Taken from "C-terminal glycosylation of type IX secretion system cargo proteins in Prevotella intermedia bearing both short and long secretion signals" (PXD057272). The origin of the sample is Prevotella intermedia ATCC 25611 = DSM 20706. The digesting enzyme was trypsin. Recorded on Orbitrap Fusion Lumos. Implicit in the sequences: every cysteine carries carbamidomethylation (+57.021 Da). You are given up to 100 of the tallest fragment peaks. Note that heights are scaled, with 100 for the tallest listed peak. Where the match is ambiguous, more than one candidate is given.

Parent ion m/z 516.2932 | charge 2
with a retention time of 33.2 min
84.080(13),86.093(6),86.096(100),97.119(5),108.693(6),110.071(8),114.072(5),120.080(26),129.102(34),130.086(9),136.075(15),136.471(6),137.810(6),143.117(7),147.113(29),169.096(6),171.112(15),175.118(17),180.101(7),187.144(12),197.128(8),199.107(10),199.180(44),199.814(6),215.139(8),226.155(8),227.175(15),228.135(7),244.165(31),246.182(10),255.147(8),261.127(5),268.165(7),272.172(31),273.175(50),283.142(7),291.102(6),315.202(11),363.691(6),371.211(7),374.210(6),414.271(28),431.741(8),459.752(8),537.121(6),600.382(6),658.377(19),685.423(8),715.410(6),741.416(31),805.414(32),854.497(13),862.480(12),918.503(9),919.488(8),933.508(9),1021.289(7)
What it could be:
1. ILM[Oxidation]E[Methyl]SLAPK: 85%
Error: -1.4 ppm
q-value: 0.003
Observed mass: 1030.572 Da
Order not shown by the fragments: E4-L6
Peaks accounted for:
| m/z | ion |
|---|---|
| 86.096 | Imm-L/I |
| 199.180 | a2 |
| 129.102 | y1-H2O |
| 805.414 | y7 |
| 244.165 | y2 |
| 741.416 | y7-CH4SO |
| 147.113 | y1 |
| 658.377 | y6 |
| 227.175 | b2 |
| 84.080 | Imm-K-NH3 |
| 854.497 | y8-CH4SO |
| 315.202 | y3 |
| 918.503 | y8 |
| 130.086 | y1-NH3 |
| 459.752 | y8++ |
| 226.155 | y2-H2O |
| 374.210 | b3 |